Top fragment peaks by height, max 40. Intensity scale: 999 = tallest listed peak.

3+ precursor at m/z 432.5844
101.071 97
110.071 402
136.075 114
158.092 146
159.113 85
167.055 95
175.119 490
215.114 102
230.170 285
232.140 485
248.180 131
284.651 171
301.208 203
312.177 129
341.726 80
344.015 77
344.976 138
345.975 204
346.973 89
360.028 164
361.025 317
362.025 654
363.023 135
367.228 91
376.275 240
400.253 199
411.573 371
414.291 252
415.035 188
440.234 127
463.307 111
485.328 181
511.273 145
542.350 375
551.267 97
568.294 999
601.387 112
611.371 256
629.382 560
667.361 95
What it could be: {"(tmt)-AIAGSVGAQHR": "99%"}
Modified residues: a TMT 6/10/11-plex tag on the N-terminus
Chemical formula: C52[13C]4H95N18[15N]O16
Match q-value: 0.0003
Organism: Oceanidesulfovibrio marinus
Termini: one end was not made by the enzyme
Order not fixed by the main ion series: none
Marked peaks: 101.071: immonium Q, 110.071: immonium H, 158.092: y1-NH3, 175.119: y1, 230.170: whole tag, 284.651: y5++, 301.208: b1, 312.177: y2, 414.291: b2, 440.234: y3, 485.328: b3, 511.273: y4, 542.350: b4, 551.267: y5-NH3, 568.294: y5, 601.387: a5, 611.371: b5-H2O, 629.382: b5, 667.361: y6

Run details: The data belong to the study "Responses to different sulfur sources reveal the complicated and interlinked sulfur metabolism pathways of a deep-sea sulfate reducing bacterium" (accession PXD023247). The material is from Oceanidesulfovibrio marinus. Recorded for this sample: run type: fraction series; strain: CS1; material: cells. Digestion enzyme: trypsin. Fragmentation: HCD; instrument: Q Exactive Plus.